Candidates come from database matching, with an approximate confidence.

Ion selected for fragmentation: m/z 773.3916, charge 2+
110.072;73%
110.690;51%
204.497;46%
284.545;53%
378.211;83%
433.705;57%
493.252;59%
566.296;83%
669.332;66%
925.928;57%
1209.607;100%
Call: AGAHGVGIVDHIEDR
Posterior probability: 60%
Assignments: {"669.332": "y(5)", "1209.607": "y(11)", "493.252": "b(6)", "433.705": "y(7)-17^2+", "110.072": "immonium H"}

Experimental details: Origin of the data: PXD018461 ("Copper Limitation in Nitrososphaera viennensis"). Source species: Nitrososphaera viennensis EN76. Protein digestion was performed with trypsin. Source instrument: Q Exactive Plus. Fragments with a clear isotope pattern were recalculated as singly charged ions.